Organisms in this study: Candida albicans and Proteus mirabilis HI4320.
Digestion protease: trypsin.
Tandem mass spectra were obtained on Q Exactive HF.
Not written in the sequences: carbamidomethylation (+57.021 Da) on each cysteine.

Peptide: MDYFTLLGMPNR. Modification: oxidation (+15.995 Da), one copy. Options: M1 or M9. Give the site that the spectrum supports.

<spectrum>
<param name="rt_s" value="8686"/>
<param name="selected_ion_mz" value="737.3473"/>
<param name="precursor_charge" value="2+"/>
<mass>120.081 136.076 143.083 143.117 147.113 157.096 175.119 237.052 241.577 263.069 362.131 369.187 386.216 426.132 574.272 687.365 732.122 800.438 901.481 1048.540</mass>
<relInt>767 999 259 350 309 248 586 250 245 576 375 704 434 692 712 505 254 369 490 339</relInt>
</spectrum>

The modification sits at M1, so the peptide is M[+15.9949]DYFTLLGMPNR. The modification must be on M1, not on M9, to fit b2 at 263.069, b3 at 426.132 and y5 at 574.272.

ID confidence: almost certain, 99%
Assigned peaks:
120.08 immonium F
136.08 immonium Y
175.12 y1
263.07 b2
362.13 b3-CH4SO
369.19 y3-NH3
386.22 y3
426.13 b3
574.27 y5
687.37 y6
800.44 y7
901.48 y8
1048.54 y9